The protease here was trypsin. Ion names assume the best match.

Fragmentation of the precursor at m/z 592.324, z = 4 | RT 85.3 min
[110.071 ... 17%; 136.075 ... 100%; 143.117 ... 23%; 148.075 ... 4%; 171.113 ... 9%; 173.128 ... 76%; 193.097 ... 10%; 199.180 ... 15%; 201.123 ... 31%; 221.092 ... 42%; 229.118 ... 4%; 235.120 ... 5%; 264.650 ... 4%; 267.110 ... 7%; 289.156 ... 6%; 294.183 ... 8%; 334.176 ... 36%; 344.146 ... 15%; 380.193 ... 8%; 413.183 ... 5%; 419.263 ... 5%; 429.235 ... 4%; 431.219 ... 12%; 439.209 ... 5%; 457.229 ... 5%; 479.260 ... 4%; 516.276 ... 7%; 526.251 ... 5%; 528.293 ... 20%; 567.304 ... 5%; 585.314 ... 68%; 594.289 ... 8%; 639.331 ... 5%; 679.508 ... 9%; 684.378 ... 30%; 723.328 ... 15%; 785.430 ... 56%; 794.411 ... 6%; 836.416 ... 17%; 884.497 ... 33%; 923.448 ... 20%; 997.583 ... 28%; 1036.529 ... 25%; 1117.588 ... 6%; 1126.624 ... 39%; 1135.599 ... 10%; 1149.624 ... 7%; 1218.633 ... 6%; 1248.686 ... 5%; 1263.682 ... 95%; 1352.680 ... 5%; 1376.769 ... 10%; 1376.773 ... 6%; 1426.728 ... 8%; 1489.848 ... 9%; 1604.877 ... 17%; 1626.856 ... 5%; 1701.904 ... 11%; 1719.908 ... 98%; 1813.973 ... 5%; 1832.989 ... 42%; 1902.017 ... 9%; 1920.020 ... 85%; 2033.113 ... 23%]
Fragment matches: 110.07: immonium H; 136.08: immonium Y; 143.12: GI-CO internal; 171.11: GI internal; 173.13: IS-CO internal; 193.10: a2; 201.12: IS internal; 221.09: b2; 229.12: DL internal; 235.12: PH internal; 264.65: y4++; 267.11: HE internal; 294.18: y2; 334.18: b3; 344.15: DDL internal; 380.19: IHE internal; 439.21: GPHF internal; 457.23: DDLI internal; 479.26: DLIH internal; 516.28: b5-H2O; 528.29: y4; 585.31: y5; 684.38: y6; 785.43: y7; 1832.99: y16; 1902.02: y17-H2O; 1920.02: y17; 2033.11: y18
Assignment: YGIISVDDLIHEIITVGPHFK 0.90
Mods: none; Chemical formula: C111H172N26O31; Bond coverage: 9 of 20; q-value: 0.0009; Precursor neutral mass: 2365.267 Da; Stretches of unproven order: Y1-G2, V6-I14, P18-H19, F20-K21